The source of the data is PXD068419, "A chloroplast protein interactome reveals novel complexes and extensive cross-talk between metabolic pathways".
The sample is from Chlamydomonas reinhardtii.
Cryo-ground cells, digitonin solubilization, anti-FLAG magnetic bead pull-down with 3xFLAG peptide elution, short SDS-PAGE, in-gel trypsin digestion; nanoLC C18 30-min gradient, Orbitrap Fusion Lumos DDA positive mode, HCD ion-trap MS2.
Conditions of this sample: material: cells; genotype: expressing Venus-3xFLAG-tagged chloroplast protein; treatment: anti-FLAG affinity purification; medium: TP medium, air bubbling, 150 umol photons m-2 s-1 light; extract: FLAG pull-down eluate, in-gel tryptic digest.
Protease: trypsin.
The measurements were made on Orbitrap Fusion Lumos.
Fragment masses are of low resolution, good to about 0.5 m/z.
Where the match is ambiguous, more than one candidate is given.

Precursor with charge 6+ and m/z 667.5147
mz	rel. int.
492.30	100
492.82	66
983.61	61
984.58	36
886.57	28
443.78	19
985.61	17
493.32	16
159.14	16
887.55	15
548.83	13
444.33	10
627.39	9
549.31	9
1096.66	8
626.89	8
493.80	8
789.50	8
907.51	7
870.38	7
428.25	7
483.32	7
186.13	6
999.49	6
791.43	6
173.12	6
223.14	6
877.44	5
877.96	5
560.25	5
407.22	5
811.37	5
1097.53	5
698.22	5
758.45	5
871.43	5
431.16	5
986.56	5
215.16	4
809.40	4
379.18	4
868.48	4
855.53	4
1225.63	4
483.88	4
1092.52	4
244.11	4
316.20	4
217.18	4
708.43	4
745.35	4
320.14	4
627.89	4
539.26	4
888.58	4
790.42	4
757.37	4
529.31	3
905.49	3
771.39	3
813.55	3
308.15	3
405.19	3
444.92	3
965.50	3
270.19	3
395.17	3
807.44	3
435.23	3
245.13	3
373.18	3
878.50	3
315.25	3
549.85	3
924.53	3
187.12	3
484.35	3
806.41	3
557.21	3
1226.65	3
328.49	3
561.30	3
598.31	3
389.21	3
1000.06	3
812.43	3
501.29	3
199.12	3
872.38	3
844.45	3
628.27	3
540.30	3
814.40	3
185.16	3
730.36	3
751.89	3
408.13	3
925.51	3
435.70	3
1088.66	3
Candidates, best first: {"ATGETC[Carbamidomethyl]HIIIETEGKIPFWEGQSYGVIPPGTK[Trimethyl]INSK": 0.70, "ATGETC[Carbamidomethyl]HIIIETEGKIPFWEGQSYGVIPPGTKINSK[Trimethyl]": 0.10}
The site of the modification is ambiguous.
Ion assignments under the best match: 159.14 [immonium W], 173.12 [b2], 443.78 [y8 2+], 492.30 [b9 2+ or y9 2+], 548.83 [b10 2+ or y10 2+], 626.89 [y12 2+], 757.37 [b7], 789.50 [y7], 790.42 [y7 isotope], 870.38 [b8], 871.43 [b8 isotope], 886.57 [y8], 887.55 [y8 isotope], 983.61 [y9], 984.58 [y9 isotope], 999.49 [b18 2+], 1092.52 [b19 2+], 1096.66 [y10], 1097.53 [y10 isotope], 1225.63 [b11], 1226.65 [b11 isotope]